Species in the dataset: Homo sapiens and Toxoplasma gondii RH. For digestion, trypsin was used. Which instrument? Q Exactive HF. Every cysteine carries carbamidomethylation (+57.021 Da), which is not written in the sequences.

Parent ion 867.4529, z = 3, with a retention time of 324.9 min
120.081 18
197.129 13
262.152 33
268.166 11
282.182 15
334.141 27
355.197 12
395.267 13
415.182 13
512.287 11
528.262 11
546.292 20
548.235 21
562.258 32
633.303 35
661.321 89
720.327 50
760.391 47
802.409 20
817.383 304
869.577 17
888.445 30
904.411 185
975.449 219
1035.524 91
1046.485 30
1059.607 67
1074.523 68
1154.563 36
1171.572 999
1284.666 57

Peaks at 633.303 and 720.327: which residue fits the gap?
The gap amounts to 87.024; the matching residue is serine (S) at residue mass 87.032.

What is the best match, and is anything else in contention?
DAFVDLVQFPALLPVASPSAGGADSR (0.99)

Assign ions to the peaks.
y2 +SR	262.152
y6	562.258
y7 +A	633.303
y8 +S	720.327
y9 +P	817.383
y10 +S	904.411
y11 +A	975.449
y12 +V	1074.523
y13 +P	1171.572
y14 +L	1284.666
b3 +DAF	334.141
b5 +VD	548.235
b6 +L	661.321
b7 +V	760.391
b8 +Q	888.445
b9 +F	1035.524
y13-NH3	1154.563
PV internal	197.129
PVA internal	268.166
PAL internal	282.182
PVAS internal	355.197
PALL internal	395.267
imm F	120.081